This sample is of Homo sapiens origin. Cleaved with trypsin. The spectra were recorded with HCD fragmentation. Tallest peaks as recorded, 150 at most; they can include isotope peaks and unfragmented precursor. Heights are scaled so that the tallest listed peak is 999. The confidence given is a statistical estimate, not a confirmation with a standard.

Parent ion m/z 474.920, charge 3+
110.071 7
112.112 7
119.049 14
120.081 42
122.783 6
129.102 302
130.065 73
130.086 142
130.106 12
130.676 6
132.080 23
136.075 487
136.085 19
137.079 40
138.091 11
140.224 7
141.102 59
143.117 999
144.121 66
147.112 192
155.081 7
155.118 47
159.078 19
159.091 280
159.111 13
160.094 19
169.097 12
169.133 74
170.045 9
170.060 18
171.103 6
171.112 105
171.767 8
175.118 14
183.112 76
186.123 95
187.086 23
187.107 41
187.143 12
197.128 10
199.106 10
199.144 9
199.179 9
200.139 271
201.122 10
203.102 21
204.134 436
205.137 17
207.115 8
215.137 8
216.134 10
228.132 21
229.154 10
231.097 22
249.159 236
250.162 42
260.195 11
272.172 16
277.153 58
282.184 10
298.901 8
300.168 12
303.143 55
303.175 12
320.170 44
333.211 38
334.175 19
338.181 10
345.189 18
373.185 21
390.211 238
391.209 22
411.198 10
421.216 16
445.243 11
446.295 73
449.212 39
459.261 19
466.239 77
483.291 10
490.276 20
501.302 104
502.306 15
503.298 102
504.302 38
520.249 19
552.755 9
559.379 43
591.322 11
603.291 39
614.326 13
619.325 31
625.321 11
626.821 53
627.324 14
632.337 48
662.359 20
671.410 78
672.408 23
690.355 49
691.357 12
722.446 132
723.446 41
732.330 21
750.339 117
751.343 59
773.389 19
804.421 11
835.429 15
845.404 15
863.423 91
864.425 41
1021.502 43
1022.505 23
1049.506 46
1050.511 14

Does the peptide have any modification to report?
Modifications to report: none.

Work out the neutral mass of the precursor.
Using (m/z − 1.00728) × 3, the mass is 1421.738 Da.

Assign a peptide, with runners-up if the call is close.
#1 GLYREATELWGK (high, 90%)

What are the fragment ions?
  147.112 y1
  204.134 y2
  390.211 y3
  503.298 y4
  632.337 y5
  804.421 y7
  626.821 y10^2
  171.112 b2
  334.175 b3
  490.276 b4
  619.325 b5
  690.355 b6
  129.102 y1-H2O
  130.086 y1-NH3
  186.123 y2-H2O
  187.107 y2-NH3
  373.185 y3-NH3
  614.326 y5-H2O
  773.389 b7-H2O
  143.117 a2
  591.322 a5
  662.359 a6
  203.102 internal-TE-CO
  231.097 internal-TE
  249.159 internal-LY-CO
  272.172 internal-LW-CO
  277.153 internal-LY
  300.168 internal-LW
  320.170 internal-YR
  449.212 internal-YRE
  520.249 internal-YREA
  136.075 imm Y
  159.091 imm W
  130.106 y1-H2O isotope
  137.079 imm Y isotope
  144.121 a2 isotope
  160.094 imm W isotope
  205.137 y2 isotope
  250.162 internal-LY-CO isotope
  504.302 y4 isotope
  627.324 y10^2 isotope
  691.357 b6 isotope